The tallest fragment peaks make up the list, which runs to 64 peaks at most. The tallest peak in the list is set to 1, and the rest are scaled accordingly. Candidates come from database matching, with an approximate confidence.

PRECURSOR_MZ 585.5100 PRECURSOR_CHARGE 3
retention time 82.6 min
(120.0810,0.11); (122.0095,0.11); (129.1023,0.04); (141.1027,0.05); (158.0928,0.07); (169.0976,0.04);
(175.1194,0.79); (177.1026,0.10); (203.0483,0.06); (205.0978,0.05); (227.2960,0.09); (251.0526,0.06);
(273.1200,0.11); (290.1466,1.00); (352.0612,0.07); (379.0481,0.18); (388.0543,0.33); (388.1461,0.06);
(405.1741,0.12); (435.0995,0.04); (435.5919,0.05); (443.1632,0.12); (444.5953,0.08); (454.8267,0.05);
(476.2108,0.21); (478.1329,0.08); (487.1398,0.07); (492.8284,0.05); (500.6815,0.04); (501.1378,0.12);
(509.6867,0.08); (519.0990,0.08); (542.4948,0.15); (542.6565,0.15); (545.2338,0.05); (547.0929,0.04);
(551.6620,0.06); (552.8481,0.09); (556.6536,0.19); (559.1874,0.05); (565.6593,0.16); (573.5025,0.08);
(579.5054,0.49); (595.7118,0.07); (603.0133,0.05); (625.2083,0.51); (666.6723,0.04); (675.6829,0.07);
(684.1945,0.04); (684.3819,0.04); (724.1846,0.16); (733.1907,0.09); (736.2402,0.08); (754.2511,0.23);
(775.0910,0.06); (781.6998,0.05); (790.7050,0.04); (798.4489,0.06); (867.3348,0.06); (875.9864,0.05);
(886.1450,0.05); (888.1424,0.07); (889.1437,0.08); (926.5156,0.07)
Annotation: y1-NH3+ = 158.0928 | y1+ = 175.1194 | a2+ = 251.0526 | y2-NH3+ = 273.1200 | y2+ = 290.1466 | b6-H2O++ = 379.0481 | b6++ = 388.0543 | y3-NH3+ = 388.1461 | y3+ = 405.1741 | b7-H2O++ = 435.5919 | y11+++ = 443.1632 | b7++ = 444.5953 | y4+ = 476.2108 | y12+++ = 492.8284 | b8++ = 501.1378 | y13+++ = 542.4948 | b4-H2O+ = 547.0929 | b9-H2O++ = 556.6536 | b9++ = 565.6593 | precursor-H2O+++ = 579.5054 | y10++ = 595.7118 | y5+ = 625.2083 | b11-H2O++ = 666.6723 | b11++ = 675.6829 | b12-H2O++ = 724.1846 | b12++ = 733.1907 | y6-H2O+ = 736.2402 | y6+ = 754.2511 | b13-H2O++ = 781.6998 | b13++ = 790.7050 | y7+ = 867.3348
Top candidate: EC[Methylthio]C[Methylthio]HGDLLEC[Methylthio]ADDR and a potassium ion in place of a proton (+37.956 Da), position not fixed by the fragments, strong

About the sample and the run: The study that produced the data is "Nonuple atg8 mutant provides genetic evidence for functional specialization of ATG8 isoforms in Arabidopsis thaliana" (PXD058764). Sample origin: Arabidopsis thaliana. Sample conditions: strain: Col-0; material: seedlings, 7-day-old; extract: streptavidin pull-down of biotinylated proteins, on-bead trypsin digest. Peptides were generated by digestion with trypsin. Precursors were fragmented using HCD; instrument: Orbitrap Exploris 480.